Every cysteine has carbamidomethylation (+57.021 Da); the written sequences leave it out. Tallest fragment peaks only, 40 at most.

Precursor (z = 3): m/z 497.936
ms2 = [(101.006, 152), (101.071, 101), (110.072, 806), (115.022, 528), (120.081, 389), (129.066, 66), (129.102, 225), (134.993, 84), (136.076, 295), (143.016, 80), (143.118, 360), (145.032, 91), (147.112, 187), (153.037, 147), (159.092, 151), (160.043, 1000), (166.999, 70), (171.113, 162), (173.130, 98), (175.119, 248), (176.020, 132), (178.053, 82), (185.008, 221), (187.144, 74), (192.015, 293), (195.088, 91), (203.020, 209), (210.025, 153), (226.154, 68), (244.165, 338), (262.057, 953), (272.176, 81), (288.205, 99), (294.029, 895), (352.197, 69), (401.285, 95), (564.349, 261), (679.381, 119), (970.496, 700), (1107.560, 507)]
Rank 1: VATIHGAYDYLLR - firm
PTMs: none
Chemical formula: C69H106N18O19
Intensity explained: 38%
Precursor neutral mass: 1490.786 Da
Residues whose order the peaks leave open: V1-A2, T3-I4, G6-Y8
Interpreted peaks:
175.119: y_1
288.205: y_2
401.285: y_3
564.349: y_4
679.381: y_5
970.496: y_8
1107.560: y_9
171.113: b_2
143.118: a_2
244.165: a_3
352.197: TIH internal
110.072: imm(H)
136.076: imm(Y)

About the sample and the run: Peptides were generated by digestion with trypsin. What were the spectra measured on? Orbitrap Fusion. The software merged each recognised isotope cluster into one peak at charge 1.